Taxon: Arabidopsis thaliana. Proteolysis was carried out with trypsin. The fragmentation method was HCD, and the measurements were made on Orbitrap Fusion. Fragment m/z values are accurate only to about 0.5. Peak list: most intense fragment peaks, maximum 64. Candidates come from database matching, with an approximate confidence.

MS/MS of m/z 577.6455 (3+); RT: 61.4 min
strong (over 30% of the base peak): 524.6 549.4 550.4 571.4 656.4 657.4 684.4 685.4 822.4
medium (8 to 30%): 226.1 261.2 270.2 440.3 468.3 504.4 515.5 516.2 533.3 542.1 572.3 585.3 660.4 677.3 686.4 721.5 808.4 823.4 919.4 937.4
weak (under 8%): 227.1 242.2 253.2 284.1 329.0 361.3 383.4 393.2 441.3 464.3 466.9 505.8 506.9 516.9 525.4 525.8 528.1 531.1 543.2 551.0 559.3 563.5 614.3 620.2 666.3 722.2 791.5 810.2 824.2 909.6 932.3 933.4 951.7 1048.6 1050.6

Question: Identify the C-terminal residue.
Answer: Residue: lysine (K).

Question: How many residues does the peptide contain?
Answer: It contains 15 residues.

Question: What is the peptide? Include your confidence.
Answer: IRFPGLPQTTLDMNK
Conf.: firm

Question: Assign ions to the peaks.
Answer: 242.2 is a2, 253.2 is b2-NH3, 261.2 is y2, 270.2 is b2, 361.3 is y6++, 505.8 is b9++, 515.5 is y9-H2O++, 524.6 is y9++, 571.4 is b5, 572.3 is b5 iso1, 620.2 is y5, 656.4 is a6, 684.4 is b6, 685.4 is b6 iso1, 721.5 is y6, 822.4 is y7, 823.4 is y7 iso1, 909.6 is b8

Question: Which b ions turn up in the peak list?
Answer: b2, b5, b6, b8 and b9.